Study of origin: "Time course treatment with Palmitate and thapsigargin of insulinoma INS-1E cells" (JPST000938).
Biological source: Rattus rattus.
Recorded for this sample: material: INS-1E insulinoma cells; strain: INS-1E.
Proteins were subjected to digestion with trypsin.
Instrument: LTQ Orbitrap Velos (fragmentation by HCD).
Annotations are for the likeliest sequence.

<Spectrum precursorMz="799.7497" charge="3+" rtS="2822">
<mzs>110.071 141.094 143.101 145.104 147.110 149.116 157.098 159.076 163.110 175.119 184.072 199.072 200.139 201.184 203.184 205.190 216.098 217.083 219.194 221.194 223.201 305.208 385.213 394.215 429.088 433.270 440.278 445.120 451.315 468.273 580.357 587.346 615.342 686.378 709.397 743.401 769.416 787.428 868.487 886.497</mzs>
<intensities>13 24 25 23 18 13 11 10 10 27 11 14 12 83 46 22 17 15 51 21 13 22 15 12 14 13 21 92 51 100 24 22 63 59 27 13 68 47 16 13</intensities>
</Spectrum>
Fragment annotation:
157.098 → internal VG
159.076 → internal SA
199.072 → internal DT-H2O
216.098 → internal TN
217.083 → internal DT
305.208 → intact tag
440.278 → a(1)
451.315 → y(1)
468.273 → b(1)
580.357 → y(2)
587.346 → a(2)
615.342 → b(2)
686.378 → b(3)
709.397 → y(3)
769.416 → b(4)-H2O
787.428 → b(4)
868.487 → b(5)-H2O
886.497 → b(5)
Sequence: [+304.2054]-YFATVGGSASDTNIEEK[+304.2054], 50%; [+304.2054]-YFATVSGSASEANVEEK[+304.2054], 50%
The fragments do not clearly separate these candidates.